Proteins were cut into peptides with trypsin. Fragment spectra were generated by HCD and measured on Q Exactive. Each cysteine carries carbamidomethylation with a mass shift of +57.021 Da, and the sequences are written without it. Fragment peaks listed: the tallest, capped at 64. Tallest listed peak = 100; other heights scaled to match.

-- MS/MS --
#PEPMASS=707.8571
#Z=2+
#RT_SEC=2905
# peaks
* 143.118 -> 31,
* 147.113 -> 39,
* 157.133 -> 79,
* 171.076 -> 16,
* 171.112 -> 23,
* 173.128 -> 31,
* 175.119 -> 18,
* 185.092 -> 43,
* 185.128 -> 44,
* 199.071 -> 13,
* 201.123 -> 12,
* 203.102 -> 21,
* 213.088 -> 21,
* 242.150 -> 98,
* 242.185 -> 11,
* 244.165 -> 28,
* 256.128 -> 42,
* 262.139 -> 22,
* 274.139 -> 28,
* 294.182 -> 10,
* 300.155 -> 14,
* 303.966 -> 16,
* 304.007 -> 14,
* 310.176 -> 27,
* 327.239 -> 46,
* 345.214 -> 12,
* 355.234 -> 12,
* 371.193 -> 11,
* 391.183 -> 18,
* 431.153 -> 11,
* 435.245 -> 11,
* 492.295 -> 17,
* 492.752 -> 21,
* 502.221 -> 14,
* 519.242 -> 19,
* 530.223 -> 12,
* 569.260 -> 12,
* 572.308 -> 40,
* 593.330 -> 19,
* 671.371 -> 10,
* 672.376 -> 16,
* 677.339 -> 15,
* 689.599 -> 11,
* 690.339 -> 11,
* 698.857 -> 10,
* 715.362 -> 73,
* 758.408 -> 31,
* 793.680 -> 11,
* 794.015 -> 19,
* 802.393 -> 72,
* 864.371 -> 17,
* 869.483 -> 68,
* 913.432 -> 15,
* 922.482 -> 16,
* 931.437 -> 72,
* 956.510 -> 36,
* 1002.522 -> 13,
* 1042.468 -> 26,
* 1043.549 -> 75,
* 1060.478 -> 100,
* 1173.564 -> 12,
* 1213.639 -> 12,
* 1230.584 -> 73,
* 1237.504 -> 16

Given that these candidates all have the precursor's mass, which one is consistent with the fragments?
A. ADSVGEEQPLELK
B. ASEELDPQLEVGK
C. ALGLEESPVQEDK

(C)
Matched b and y fragment ions: 1 for A, 1 for B and 13 for C.

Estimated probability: 0.99
Fragment assignments:
mz,ion
143.118,LG-28 internal
147.113,y1
157.133,a2
171.112,LG internal
185.092,SP internal
185.128,b2
242.150,b3
262.139,y2
300.155,GLE internal
327.239,a4
355.234,b4
391.183,y3
519.242,y4
569.260,PVQED internal
698.857,precursor-18^2
715.362,y6
802.393,y7
913.432,y8-18
931.437,y8
1042.468,y9-18
1060.478,y9
1173.564,y10
1230.584,y11
Likely interfering peptide: TTAVSSPLLDQQR (2+), giving y1 175.119, b2 203.102, b3 274.139, y7 869.483, y8 956.510, y9 1043.549